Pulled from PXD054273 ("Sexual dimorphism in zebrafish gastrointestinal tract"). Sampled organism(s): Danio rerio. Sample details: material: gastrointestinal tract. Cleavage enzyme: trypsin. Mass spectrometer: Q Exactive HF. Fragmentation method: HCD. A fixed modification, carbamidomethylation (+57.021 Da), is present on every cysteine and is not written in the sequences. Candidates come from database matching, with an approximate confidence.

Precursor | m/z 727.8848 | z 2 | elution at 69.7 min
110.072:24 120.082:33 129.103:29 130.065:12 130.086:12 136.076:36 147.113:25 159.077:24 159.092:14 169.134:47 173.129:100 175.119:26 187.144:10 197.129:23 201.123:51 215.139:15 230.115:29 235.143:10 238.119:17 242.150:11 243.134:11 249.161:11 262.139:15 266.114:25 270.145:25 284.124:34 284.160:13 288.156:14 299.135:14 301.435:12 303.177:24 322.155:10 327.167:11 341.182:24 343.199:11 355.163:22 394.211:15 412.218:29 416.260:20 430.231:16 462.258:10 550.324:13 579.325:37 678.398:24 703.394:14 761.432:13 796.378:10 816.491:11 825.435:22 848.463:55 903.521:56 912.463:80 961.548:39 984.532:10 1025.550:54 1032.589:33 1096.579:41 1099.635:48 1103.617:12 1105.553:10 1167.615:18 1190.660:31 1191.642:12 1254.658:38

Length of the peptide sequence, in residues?
Residue count: 14.

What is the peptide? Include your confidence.
SISAALSM[+15.9949]VYLGAR
Estimated confidence: 0.99

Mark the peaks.
173.129 [a2] | 912.463 [y8] | 848.463 [y8-CH4SO] | 1025.550 [y9] | 201.123 [b2] | 1096.579 [y10] | 961.548 [y9-CH4SO] | 1254.658 [y12] | 579.325 [y5] | 136.076 [immonium Y] | 1032.589 [y10-CH4SO] | 1190.660 [y12-CH4SO] | 230.115 [int(SAA)] | 412.218 [b5-H2O] | 175.119 [y1] | 270.145 [b3-H2O] | 159.077 [int(SA)] | 678.398 [y6] | 303.177 [y3] | 341.182 [b4-H2O] | 825.435 [y7] | 416.260 [y4] | 1167.615 [y11] | 430.231 [b5] | 288.156 [b3] | 761.432 [y7-CH4SO] | 1103.617 [y11-CH4SO] | 242.150 [int(LGA)] | 343.199 [int(ISAA)]